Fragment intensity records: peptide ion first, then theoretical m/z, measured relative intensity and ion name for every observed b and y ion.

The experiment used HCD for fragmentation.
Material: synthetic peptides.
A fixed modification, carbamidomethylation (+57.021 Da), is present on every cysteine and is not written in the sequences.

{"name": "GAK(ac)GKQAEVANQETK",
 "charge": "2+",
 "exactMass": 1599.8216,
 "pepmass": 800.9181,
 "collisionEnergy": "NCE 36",
 "productMz": [129.066,147.113,248.160,299.171,356.193,377.203,456.251,484.288,505.262,548.791,612.346,612.820,619.305,683.383,690.342,736.889,789.410,812.426,911.495,918.453,982.532,989.490,1096.575,1117.548,1302.665],
 "relInt": [13,20,61,100,22,15,7,18,14,5,31,5,45,17,60,17,25,29,17,29,16,63,6,37,33],
 "assignment": ["b_2+","y_1+","y_2+","b_3+","b_4+","y_3+","b_9++","b_5+","y_4+","b_11++","b_6+","b_12++","y_5+","b_7+","y_6+","y_13++","y_7+","b_8+","b_9+","y_8+","b_10+","y_9+","b_11+","y_10+","y_12+"]}

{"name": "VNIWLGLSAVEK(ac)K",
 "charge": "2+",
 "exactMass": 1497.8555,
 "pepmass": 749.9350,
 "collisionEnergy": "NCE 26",
 "productMz": [147.113,214.119,317.218,327.203,446.261,513.282,545.329,586.837,616.366,626.366,643.379,683.388,703.398,796.472,816.483,873.504,986.588,1172.667,1285.751],
 "relInt": [6,69,12,41,11,19,8,3,13,14,3,3,26,6,12,100,60,49,9],
 "assignment": ["y_1+","b_2+","y_2+","b_3+","y_3+","b_4+","y_4+","y_10++","y_5+","b_5+","y_11++","b_6+","y_6+","b_7+","y_7+","y_8+","y_9+","y_10+","y_11+"]}

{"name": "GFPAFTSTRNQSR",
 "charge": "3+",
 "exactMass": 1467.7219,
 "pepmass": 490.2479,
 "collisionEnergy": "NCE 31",
 "productMz": [175.119,205.097,424.720,475.244,504.252,540.267,548.778,584.297,632.823],
 "relInt": [5,18,4,13,3,2,57,64,100],
 "assignment": ["y_1+","b_2+","y_7++","y_8++","y_4+","b_10++","y_9++","y_10++","y_11++"]}